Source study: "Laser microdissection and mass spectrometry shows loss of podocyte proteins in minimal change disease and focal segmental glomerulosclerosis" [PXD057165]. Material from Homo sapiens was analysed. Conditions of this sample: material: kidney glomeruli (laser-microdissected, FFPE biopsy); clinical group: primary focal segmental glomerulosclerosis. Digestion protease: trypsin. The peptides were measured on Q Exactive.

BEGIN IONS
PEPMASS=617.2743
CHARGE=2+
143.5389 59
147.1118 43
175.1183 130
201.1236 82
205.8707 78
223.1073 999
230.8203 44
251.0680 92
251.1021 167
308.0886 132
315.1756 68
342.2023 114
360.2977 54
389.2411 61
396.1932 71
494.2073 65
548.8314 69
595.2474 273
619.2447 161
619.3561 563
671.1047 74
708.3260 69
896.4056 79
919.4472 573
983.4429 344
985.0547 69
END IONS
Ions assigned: 175.1183 -> y1; 494.2073 -> y4; 595.2474 -> y5; 708.3260 -> y6; 896.4056 -> y8; 983.4429 -> y9; 251.1021 -> b2; 315.1756 -> y3-CH4SO; 396.1932 -> y7-H2O++; 919.4472 -> y9-CH4SO; 223.1073 -> a2
Best candidate: SYSSTLTDM[+15.9949]GR (confidence 0.99)
Theoretical neutral mass: 1232.5343 Da
Mass error: -0.2 ppm
Backbone bonds with an ion: 6 of 10
Neutral mass: 1232.534 Da
Order not shown by the fragments: S1-Y2, S4-T5, D8-G10